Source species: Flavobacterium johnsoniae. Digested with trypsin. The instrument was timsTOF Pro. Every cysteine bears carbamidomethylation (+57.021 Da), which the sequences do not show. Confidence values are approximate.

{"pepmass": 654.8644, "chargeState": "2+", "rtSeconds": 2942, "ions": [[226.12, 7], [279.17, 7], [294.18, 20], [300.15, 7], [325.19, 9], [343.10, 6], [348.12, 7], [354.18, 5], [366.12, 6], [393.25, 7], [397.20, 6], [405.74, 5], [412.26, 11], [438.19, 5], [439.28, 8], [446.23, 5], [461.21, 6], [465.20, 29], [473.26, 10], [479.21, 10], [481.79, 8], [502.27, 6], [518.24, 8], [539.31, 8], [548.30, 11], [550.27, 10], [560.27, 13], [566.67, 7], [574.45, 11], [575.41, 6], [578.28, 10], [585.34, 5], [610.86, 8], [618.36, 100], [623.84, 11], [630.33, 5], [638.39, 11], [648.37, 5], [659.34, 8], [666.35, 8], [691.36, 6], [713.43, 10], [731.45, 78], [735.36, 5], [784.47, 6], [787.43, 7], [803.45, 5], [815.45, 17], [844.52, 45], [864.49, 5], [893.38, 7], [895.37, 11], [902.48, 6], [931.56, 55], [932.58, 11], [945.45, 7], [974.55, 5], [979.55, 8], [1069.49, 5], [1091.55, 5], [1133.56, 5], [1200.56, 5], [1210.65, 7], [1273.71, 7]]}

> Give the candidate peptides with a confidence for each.
VDYSLLPQVFK
Assignment confidence: 99%
Other contenders: none close

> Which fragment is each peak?
294.18 y2+, 325.19 int. PQV, 393.25 y3+, 465.20 b4+, 479.21 int. DYSL, 560.27 b5-H2O+, 578.28 b5+, 618.36 y5+, 691.36 b6+, 731.45 y6+, 844.52 y7+, 931.56 y8+

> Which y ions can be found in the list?
y2, y3, y5, y6, y7 and y8.

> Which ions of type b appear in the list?
b4, b5 and b6.

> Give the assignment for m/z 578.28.
m/z 578.28 is labelled b5+, which refers to the first 5 residues (VDYSL), charge 1+.